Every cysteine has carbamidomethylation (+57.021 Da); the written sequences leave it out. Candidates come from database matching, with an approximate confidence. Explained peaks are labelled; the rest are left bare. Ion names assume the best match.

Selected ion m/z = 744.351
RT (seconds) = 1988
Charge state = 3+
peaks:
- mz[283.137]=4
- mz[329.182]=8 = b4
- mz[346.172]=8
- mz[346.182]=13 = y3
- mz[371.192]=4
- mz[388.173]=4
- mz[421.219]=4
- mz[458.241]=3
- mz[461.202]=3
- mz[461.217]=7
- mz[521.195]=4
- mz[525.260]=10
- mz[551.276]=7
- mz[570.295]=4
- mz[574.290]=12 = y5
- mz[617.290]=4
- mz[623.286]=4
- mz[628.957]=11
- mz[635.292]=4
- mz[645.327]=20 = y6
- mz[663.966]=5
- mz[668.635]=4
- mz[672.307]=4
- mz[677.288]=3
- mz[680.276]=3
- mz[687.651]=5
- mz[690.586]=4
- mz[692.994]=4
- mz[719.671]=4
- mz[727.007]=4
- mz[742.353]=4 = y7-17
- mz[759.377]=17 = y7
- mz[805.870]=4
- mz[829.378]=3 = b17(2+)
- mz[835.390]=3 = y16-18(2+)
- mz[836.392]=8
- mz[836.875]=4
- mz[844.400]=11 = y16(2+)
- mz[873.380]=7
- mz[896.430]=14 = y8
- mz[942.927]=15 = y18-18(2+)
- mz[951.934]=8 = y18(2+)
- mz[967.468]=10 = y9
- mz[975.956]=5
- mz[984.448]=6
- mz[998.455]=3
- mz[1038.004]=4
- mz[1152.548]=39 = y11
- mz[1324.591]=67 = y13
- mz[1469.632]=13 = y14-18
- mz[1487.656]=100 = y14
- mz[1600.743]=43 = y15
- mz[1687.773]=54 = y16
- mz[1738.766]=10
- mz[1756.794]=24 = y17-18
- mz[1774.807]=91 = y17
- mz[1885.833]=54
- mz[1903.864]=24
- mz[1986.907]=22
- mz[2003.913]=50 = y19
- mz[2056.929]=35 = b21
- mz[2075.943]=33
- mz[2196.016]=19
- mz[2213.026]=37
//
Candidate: GVATQSSLYGDGQAHNAIDGNR
How sure: very strong, 99%
PTMs: none | Molecular formula: C91H143N31O35 | Backbone bonds with an ion: 15 of 21 | Measured neutral mass: 2230.031 Da | Stretches of unproven order: G1-A3, G10-D11, G12-Q13, I18-D19, G20-N21

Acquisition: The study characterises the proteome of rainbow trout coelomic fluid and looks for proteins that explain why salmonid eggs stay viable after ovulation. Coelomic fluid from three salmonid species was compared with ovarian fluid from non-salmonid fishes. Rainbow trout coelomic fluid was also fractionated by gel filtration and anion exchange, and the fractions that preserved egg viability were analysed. The digesting enzyme was trypsin. Tandem mass spectra were obtained on timsTOF Pro.